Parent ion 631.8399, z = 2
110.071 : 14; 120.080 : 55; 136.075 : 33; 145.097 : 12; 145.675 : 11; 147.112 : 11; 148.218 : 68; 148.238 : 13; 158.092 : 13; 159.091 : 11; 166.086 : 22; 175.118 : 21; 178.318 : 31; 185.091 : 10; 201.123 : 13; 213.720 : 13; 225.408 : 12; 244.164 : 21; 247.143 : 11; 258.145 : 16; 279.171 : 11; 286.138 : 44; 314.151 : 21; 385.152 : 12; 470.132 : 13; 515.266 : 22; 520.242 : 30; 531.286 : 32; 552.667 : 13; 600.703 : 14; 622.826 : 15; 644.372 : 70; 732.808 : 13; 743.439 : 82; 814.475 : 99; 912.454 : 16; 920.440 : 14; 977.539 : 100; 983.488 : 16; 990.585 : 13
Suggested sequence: DGLYAVLNLER, confident
Modified residues: none
Elemental formula: C56H91N15O18
Mass error: -1.1 ppm
Share of listed intensity explained: 51%
Cleavages seen: 6 of 10
Order not fixed by the main ion series: D1-L3, N8-E10
Ion assignments:
110.071 : 14 = ?; 120.080 : 55 = ?; 136.075 : 33 = immonium Y; 145.097 : 12 = ?; 145.675 : 11 = ?; 147.112 : 11 = ?; 148.218 : 68 = ?; 148.238 : 13 = ?; 158.092 : 13 = y1-NH3; 159.091 : 11 = ?; 166.086 : 22 = ?; 175.118 : 21 = y1; 178.318 : 31 = ?; 185.091 : 10 = ?; 201.123 : 13 = ?; 213.720 : 13 = ?; 225.408 : 12 = ?; 244.164 : 21 = ?; 247.143 : 11 = ?; 258.145 : 16 = a3; 279.171 : 11 = ?; 286.138 : 44 = b3; 314.151 : 21 = ?; 385.152 : 12 = ?; 470.132 : 13 = ?; 515.266 : 22 = ?; 520.242 : 30 = b5; 531.286 : 32 = y4; 552.667 : 13 = ?; 600.703 : 14 = ?; 622.826 : 15 = ?; 644.372 : 70 = y5; 732.808 : 13 = ?; 743.439 : 82 = y6; 814.475 : 99 = y7; 912.454 : 16 = ?; 920.440 : 14 = ?; 977.539 : 100 = y8; 983.488 : 16 = ?; 990.585 : 13 = ?

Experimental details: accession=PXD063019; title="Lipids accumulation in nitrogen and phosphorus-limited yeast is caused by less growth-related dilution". Species in the dataset: Yarrowia lipolytica and Rhodotorula toruloides. Sample details: strain: IFO0880; material: cells; method: label-free data-dependent acquisition, Orbitrap Fusion Lumos. Proteins were digested with trypsin. Fragmentation by HCD.